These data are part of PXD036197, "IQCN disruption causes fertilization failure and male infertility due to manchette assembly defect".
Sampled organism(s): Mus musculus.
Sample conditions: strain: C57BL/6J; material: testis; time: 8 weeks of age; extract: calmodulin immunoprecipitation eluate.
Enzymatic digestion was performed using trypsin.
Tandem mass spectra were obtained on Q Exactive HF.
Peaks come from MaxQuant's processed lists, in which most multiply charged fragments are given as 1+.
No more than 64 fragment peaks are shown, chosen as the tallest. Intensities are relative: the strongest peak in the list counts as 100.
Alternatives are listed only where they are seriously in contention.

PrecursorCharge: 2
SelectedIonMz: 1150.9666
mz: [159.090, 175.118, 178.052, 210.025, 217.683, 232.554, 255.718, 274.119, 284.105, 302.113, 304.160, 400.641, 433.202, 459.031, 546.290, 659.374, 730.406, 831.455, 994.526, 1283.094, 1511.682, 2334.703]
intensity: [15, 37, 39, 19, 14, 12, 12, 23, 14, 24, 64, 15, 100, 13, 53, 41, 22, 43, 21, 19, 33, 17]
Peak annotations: 159.090 W immonium; 175.118 y1; 274.119 a2; 284.105 b2-H2O; 302.113 b2; 304.160 y2; 433.202 y3; 546.290 y4; 659.374 y5; 730.406 y6; 831.455 y7; 994.526 y8; 1511.682 y12
Call: DWDDEENC[+57.0215]ENYTALIEER
P(correct): 99%
Other possibilities: n/a
PTMs: carbamidomethylation on C8
Formula: C95H137N25O40S
Calculated mass: 2299.9175 Da
Mass error: +0.5 ppm
Backbone bonds with an ion: 10 of 17
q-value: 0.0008
Source protein: Testicular spindle-associated protein SHCBP1L (Shcbp1l, Q3TTP0)
Protein positions: 252-269
Species: Mus musculus